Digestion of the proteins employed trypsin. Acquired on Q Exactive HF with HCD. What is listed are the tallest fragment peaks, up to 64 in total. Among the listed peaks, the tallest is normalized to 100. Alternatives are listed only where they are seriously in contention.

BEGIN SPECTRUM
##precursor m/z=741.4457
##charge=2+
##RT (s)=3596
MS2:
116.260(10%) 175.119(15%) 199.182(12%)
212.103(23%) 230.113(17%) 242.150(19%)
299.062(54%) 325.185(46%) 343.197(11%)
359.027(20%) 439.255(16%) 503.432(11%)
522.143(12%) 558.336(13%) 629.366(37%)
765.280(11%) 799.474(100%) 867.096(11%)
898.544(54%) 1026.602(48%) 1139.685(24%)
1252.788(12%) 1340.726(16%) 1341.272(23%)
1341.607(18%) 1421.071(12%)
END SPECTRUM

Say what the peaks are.
m/z 175.12: y1 +R
m/z 558.34: y5
m/z 629.37: y6 +A
m/z 799.47: y8 +GI
m/z 898.54: y9 +V
m/z 1026.60: y10 +Q
m/z 1139.69: y11 +L
m/z 1252.79: y12 +L
m/z 230.11: b2 +QT
m/z 343.20: b3 +L
m/z 212.10: b2-H2O
m/z 325.19: b3-H2O
m/z 439.26: b4-NH3
m/z 242.15: internal-LQ

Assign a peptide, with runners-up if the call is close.
QTLLQVGIAGVNLR
How sure: 99%